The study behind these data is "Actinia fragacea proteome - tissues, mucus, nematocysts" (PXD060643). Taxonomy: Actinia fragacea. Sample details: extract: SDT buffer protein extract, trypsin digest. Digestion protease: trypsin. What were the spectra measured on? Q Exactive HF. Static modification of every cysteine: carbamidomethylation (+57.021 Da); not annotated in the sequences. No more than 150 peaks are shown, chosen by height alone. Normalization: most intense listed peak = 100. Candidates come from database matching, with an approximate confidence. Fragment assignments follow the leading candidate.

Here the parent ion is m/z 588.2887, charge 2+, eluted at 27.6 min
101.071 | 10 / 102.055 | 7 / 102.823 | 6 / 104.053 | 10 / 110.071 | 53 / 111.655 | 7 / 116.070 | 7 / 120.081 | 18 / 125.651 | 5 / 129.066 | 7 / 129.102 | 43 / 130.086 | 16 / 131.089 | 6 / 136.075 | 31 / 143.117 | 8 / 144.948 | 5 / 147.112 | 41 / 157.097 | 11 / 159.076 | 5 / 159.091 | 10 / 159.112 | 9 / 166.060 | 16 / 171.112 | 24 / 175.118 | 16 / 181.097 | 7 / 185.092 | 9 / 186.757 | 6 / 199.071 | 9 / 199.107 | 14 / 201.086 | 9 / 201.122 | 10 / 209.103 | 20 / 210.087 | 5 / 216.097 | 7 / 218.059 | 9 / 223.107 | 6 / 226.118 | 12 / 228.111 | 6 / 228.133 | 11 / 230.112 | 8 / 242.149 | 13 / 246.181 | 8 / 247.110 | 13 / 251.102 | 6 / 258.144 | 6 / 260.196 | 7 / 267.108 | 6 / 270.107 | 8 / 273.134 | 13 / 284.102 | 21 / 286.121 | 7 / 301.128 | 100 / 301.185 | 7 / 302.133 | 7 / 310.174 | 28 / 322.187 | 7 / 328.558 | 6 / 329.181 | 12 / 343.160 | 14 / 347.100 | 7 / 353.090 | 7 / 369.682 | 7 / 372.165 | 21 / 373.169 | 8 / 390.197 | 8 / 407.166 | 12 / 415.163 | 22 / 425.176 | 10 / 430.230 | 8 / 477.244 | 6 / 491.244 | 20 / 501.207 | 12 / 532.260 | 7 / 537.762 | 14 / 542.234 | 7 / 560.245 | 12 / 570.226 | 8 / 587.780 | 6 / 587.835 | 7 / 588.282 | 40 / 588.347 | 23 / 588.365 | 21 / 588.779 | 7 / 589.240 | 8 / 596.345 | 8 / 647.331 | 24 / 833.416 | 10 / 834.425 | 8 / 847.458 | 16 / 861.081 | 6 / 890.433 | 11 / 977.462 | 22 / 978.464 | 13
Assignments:
  147.112 y1
  390.197 y4
  491.244 y5
  647.331 y7
  833.416 y8
  890.433 y9
  977.462 y10
  537.762 y11++
  199.107 b2
  343.160 b4
  129.102 y1-H2O
  130.086 y1-NH3
  181.097 b2-H2O
  171.112 a2
  258.144 a3
  588.282 precursor++
  230.112 int TAG
  301.128 int GWG
  329.181 int GVTA
  159.091 imm(W)
  302.133 int GWG iso1
  588.779 precursor++ iso1
  834.425 y8 iso1
  978.464 y10 iso1
Match: TPSGWGVTAGDK (confidence 99%)
Backbone bonds with an ion: 8 of 11 | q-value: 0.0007 | Protein: Betaine--homocysteine S-methyltransferase 1-like (LOC116294619, A0A6P8HSE7) | Precursor neutral mass: 1174.563 Da | Peptide ends: one end was not made by the enzyme | Stretches of unproven order: G6-V7, A9-D11